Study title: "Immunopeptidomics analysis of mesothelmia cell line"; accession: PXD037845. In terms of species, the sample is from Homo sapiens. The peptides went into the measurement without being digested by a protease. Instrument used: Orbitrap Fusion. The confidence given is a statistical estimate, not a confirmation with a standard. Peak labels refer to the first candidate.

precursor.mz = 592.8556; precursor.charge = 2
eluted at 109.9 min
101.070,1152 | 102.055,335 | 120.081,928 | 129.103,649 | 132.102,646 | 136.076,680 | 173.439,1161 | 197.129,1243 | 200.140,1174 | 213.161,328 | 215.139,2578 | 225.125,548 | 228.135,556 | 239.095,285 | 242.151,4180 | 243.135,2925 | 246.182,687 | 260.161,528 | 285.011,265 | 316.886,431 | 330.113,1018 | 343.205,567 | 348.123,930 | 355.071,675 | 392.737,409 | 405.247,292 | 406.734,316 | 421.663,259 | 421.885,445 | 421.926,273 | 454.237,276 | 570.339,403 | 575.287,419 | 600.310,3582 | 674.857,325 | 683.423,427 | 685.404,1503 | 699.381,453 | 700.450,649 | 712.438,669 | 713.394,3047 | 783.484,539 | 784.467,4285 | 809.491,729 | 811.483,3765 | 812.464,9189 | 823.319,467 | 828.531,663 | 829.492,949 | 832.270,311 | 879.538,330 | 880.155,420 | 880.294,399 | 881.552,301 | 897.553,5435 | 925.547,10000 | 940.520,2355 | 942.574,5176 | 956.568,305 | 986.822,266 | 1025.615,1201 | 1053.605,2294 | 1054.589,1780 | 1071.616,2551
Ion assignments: 101.07 is imm Q, 102.06 is imm E, 132.10 is y1+, 213.16 is internal IV, 215.14 is a2+, 225.13 is b2-H2O+, 242.15 is y2-H2O+, 243.14 is b2+, 260.16 is y2+, 406.73 is b7++, 600.31 is b5+, 685.40 is a6+, 713.39 is b6+, 784.47 is a7+, 812.46 is b7+, 828.53 is y7+, 897.55 is a8+, 925.55 is b8+, 942.57 is y8+, 1025.62 is a9+, 1053.61 is b9+, 1054.59 is y9-NH3+, 1071.62 is y9+
Suggested sequence: IENSRIVLQI, confident, 99%
Formula: C52H93N15O16 | Monoisotopic mass: 1183.6925 Da | Error: +3.5 ppm | Matched intensity: 70% | Backbone bonds with an ion: 8 of 9 | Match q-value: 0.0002 | Species: Homo sapiens | Order taken from the database: S4-R5